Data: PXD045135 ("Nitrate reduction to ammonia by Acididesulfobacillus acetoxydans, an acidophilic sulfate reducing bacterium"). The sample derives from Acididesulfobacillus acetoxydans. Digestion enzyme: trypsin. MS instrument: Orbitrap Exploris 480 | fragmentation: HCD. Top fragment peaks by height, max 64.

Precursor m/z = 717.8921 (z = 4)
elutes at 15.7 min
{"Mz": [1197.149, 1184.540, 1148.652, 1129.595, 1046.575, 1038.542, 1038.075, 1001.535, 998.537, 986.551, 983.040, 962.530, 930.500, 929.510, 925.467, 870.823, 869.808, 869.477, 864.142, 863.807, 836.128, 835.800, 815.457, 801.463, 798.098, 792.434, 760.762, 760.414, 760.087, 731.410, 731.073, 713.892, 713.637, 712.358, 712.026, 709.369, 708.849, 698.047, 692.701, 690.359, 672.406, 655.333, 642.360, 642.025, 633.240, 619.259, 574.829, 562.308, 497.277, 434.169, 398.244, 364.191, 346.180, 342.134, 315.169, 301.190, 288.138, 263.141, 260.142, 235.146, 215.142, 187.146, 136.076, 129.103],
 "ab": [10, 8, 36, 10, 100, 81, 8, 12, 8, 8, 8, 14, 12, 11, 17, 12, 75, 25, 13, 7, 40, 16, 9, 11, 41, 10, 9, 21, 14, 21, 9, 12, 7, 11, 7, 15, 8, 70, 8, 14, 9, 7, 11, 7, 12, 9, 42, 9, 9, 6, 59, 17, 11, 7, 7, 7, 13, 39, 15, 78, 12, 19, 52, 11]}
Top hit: YVTLNSVPAPHRLPAEHGQEGAQLRK (confidence 0.90)
Elemental formula: C126H202N40O37
Calculated mass: 2867.5155 Da
Intensity explained: 58%
Precursor neutral mass: 2867.539 Da
Order not shown by the fragments: Y1-V2, P8-A9, P10-E16, E20-K26
Matched peaks:
- y1-H2O, 129.103
- imm(Y), 136.076
- int TL-CO, 187.146
- int TL, 215.142
- a2, 235.146
- b2, 263.141
- int LNS, 315.169
- b3-H2O, 346.180
- b3, 364.191
- y10^2, 562.308
- y17^3, 642.025
- y17^3 M+1, 642.360
- y19^3, 698.047
- prec-NH3^4, 713.637
- prec-NH3^4 M+1, 713.892
- y20^3, 731.073
- y20^3 M+1, 731.410
- y21^3, 760.087
- y22^3, 798.098
- y7, 801.463
- y23^3, 835.800
- y23^3 M+1, 836.128
- y24^3, 869.477
- y24^3 M+1, 869.808
- y8, 929.510
- y17^2, 962.530
- y9, 986.551
- y19-NH3^2, 1038.075
- y19^2, 1046.575
Apparently also in the isolation window: TWPARPSEIPPGK [z=2] - b2 288.138, y3 301.190, y4 398.244, b8 925.467, b9 1038.542, y11 1148.652